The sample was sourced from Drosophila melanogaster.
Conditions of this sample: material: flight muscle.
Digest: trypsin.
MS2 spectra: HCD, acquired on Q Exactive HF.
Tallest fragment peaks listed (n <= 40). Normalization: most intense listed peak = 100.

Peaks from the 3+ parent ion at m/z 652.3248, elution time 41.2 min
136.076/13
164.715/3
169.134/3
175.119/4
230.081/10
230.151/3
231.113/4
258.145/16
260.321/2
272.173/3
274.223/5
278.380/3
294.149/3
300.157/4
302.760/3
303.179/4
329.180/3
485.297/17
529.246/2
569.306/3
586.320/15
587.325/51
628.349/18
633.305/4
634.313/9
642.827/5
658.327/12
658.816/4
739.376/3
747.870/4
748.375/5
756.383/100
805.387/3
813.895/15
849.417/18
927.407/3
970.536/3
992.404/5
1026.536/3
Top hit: SGIADPVTNGGTSTPDGRPR
Confidence: 0.90
Mods: none
Chemical formula: C79H131N27O31
Mass error: +1.1 ppm
Matched intensity: 53%
Cleavages seen: 7 of 19
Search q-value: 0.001
Organism: Drosophila melanogaster
Neutral mass: 1953.953 Da
Residues the ladder does not order: S1-I3, P6-V7, T8-D16, G17-R18
Peaks accounted for:
136.076/13 "n/a"
164.715/3 "n/a"
169.134/3 "n/a"
175.119/4 "y1"
230.081/10 "n/a"
230.151/3 "a3"
231.113/4 "n/a"
258.145/16 "b3"
260.321/2 "n/a"
272.173/3 "y2"
274.223/5 "n/a"
278.380/3 "n/a"
294.149/3 "n/a"
300.157/4 "internal IAD"
302.760/3 "n/a"
303.179/4 "n/a"
329.180/3 "b4"
485.297/17 "y4"
529.246/2 "n/a"
569.306/3 "n/a"
586.320/15 "n/a"
587.325/51 "n/a"
628.349/18 "n/a"
633.305/4 "n/a"
634.313/9 "n/a"
642.827/5 "n/a"
658.327/12 "y13++"
658.816/4 "n/a"
739.376/3 "n/a"
747.870/4 "y15-NH3++"
748.375/5 "y15-NH3++ isotope"
756.383/100 "y15++"
805.387/3 "y16-NH3++"
813.895/15 "y16++"
849.417/18 "y17++"
927.407/3 "n/a"
970.536/3 "n/a"
992.404/5 "n/a"
1026.536/3 "n/a"